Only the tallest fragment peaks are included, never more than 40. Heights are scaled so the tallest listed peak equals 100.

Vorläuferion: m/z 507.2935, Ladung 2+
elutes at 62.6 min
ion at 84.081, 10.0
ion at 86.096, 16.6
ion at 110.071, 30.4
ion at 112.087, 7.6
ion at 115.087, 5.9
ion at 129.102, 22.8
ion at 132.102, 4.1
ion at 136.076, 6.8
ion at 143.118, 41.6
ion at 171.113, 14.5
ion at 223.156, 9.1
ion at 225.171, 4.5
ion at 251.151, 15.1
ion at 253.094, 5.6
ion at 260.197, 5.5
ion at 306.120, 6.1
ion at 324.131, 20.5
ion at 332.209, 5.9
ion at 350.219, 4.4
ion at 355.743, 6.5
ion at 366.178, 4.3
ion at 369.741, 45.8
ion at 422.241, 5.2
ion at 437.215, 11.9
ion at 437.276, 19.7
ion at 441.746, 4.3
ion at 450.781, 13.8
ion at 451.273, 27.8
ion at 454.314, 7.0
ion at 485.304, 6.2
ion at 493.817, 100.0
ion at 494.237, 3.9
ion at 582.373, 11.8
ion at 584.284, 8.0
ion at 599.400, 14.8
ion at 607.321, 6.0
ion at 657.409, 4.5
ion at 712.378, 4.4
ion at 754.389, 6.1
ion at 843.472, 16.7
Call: AVADHLFKL (99%)
Mass error: +1.9 ppm
From protein: Alanyl-tRNA editing protein Aarsd1 (AARSD1, Q9BTE6)
Precursor neutral mass: 1012.572 Da
Residues whose order the peaks leave open: A1-V2, A3-D4
Peak identities: 84.08 [K-NH3 immonium], 86.10 [L/I immonium], 110.07 [H immonium], 132.10 [y1+], 143.12 [a2+], 171.11 [b2+], 260.20 [y2+], 324.13 [int(ADH)], 366.18 [int(DHL)], 422.24 [y7++], 437.22 [int(ADHL)], 441.75 [b8++], 494.24 [b5+], 607.32 [b6+], 657.41 [y5+], 754.39 [b7+], 843.47 [y7+]

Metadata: The sample was taken from Homo sapiens. Recorded for this sample: run type: fraction series; strain: SK-N-MC expressing HLA-A*02:01; material: cells; health: Ewing sarcoma; treatment: interferon gamma; dose: 100 IU/mL; time: 24 h; extract: HLA class I peptides (bb7.2 immunoprecipitation); fraction: 4. Which protease was used? None; the peptides were measured undigested. Instrument and fragmentation method: Orbitrap Fusion, HCD.